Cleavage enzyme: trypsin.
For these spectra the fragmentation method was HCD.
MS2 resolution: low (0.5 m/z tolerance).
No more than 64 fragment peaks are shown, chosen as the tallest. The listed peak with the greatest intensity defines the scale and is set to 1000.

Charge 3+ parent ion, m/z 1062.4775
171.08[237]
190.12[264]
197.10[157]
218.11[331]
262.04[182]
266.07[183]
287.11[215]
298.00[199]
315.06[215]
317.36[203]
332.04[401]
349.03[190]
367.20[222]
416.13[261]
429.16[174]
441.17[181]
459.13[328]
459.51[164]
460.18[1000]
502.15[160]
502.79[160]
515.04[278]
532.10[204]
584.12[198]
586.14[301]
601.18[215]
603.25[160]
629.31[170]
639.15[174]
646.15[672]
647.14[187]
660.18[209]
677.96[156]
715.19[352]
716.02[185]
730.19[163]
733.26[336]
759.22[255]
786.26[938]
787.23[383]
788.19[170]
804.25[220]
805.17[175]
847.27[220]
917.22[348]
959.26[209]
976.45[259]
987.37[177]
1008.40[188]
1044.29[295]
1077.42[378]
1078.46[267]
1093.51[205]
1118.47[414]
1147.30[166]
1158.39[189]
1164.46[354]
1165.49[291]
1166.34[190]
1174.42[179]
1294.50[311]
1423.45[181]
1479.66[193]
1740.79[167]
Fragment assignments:
  218.11 y2+
  317.36 y3+
  459.13 y5+
  847.27 y8+
  976.45 y9+
  1077.42 y10+
  1164.46 y11+
  1479.66 y14+
  1740.79 y16+
  332.04 b2+
  460.18 b3+
  646.15 b4+
  733.26 b5+
  804.25 b6+
  917.22 b7+
  502.79 b8++
  1118.47 b10+
  441.17 y5-H2O+
  315.06 b2-NH3+
  629.31 b4-NH3+
  715.19 b5-H2O+
  786.26 b6-H2O+
  987.37 b8-NH3+
  1044.29 b9-NH3+
  190.12 a1+
  367.20 b5++ or y7++
  647.14 b4+ iso1
  716.02 b5-H2O+ iso1
  787.23 b6-H2O+ iso1
  1078.46 y10+ iso1
  1165.49 y11+ iso1
Shortlist:
1) [Carbamidomethyl]-C[Carbamidomethyl]NQWSALSGGILTC[Carbamidomethyl]TGEESTEDC[Carbamidomethyl]IAAVAK	75%
2) something unlisted	25%
Observed mass: 3184.411 Da